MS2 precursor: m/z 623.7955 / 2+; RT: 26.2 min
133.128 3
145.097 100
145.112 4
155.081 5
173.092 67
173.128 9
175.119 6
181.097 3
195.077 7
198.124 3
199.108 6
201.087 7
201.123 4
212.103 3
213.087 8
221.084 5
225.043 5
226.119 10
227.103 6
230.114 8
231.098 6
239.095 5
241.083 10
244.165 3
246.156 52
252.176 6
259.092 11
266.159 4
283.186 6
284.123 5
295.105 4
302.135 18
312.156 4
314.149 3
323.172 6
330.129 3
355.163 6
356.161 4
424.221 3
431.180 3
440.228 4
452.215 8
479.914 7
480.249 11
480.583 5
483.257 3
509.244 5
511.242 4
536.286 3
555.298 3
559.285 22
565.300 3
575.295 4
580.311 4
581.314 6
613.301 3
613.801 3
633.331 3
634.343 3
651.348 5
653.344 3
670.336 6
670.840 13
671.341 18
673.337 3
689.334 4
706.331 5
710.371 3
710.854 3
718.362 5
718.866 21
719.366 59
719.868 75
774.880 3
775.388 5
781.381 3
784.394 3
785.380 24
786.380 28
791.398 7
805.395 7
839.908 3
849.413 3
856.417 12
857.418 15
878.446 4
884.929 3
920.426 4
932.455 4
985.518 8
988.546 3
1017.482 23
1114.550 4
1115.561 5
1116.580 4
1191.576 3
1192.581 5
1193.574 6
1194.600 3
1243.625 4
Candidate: TQPDVMSQNAR
Conf.: 0.90
Mods: none | Chemical formula: C49H83N17O19S | Mass error: -0.6 ppm | Share of listed intensity explained: 13% | Cleavages seen: 7 of 10 | Stretches of unproven order: T1-Q2, S7-N9
Identified fragments: y1 = 175.119; b2-H2O = 212.103; b2-NH3 = 213.087; b2 = 230.114; y2 = 246.156; y9²⁺ = 509.244; y5 = 575.295; y6 = 706.331; y7 = 805.395; y8 = 920.426; y9 = 1017.482
Further peaks fit a co-eluting peptide: TAEEPPQEKAPEPTDAR, charge 3, m/z 622.63; its peaks: b2 = 173.092; b3 = 302.135; b4 = 431.180; y5 = 559.285; y7 = 785.380; y8 = 856.417

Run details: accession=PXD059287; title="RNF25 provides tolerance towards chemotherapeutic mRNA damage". organism=Homo sapiens. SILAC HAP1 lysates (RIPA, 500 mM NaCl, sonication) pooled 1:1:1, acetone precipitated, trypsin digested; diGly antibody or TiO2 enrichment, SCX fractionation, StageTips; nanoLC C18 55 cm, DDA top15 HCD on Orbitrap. Experimental condition: strain: HAP1; material: cells; dose: 5 µM; time: 4 hours; extract: diGly (ubiquitin remnant) peptide enrichment. Digested with trypsin. Instrument = Q Exactive Plus; fragmentation = HCD.